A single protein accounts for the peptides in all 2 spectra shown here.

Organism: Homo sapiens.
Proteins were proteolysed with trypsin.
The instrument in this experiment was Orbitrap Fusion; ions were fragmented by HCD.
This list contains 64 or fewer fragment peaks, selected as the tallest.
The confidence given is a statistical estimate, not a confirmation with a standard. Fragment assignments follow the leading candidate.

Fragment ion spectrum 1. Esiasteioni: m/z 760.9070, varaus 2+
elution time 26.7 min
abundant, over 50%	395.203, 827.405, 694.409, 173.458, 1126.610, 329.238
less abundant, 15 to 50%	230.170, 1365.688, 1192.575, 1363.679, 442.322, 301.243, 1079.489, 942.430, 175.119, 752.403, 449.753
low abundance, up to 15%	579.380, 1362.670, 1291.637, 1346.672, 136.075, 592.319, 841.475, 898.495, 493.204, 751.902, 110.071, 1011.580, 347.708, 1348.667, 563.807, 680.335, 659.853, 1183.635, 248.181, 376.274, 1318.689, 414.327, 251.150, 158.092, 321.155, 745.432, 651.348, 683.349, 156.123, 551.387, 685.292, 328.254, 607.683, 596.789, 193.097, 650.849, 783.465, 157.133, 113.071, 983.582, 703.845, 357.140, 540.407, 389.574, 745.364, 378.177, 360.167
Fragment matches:
mz,ion
110.071,H immonium
136.075,Y immonium
158.092,y(1)-NH3
175.119,y(1)
230.170,whole tag
251.150,LH internal
301.243,a(1)
321.155,y(2)-NH3
329.238,b(1)
378.177,y(3)-NH3
395.203,y(3)
414.327,a(2)
442.322,b(2)
449.753,b(6)++
493.204,y(4)-NH3
551.387,a(3)
563.807,b(8)++
579.380,b(3)
592.319,b(9)++
596.789,y(10)++
680.335,y(6)
694.409,b(4)
751.902,parent-H2O++
827.405,y(7)
841.475,b(5)
898.495,b(6)
942.430,y(8)
983.582,a(7)
1011.580,b(7)
1079.489,y(9)
1126.610,b(8)
1183.635,b(9)
1192.575,y(10)
ID: (+229.16)-VLHDFGLDGYR, 99%

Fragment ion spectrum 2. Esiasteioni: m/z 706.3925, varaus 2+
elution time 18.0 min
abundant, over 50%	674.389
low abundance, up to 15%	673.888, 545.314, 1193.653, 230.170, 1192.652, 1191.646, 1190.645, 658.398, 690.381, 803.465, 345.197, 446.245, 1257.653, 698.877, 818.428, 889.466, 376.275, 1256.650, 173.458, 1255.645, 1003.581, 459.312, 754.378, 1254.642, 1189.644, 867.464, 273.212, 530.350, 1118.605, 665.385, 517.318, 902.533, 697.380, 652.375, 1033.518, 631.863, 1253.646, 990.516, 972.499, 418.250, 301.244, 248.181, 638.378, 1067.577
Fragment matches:
mz,ion
230.170,whole tag
345.197,b(1)
376.275,y(1)
418.250,a(2)
446.245,b(2)
459.312,y(2)-CH4SO
517.318,a(3)
530.350,y(3)-CH4SO
545.314,b(3)
658.398,b(4)
674.389,parent-CH4SO++
690.381,y(4)-CH4SO
697.380,parent-H2O++
754.378,y(4)
803.465,y(5)-CH4SO
818.428,b(5)
867.464,y(5)
889.466,b(6)
902.533,y(6)-CH4SO
972.499,b(7)-CH4SO
1003.581,y(7)-CH4SO
1067.577,y(7)
ID: (+229.16)-DTVIC(+57.02)AM(+15.99)K(+229.16), 90%

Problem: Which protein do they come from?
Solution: Sperm acrosome membrane-associated protein 3 (SPACA3, Q8IXA5).

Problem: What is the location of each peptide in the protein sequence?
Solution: VLHDFGLDGYR (98-108), DTVICAMK (176-183).

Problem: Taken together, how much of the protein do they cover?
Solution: They account for 19 of the protein's 215 residues (9%).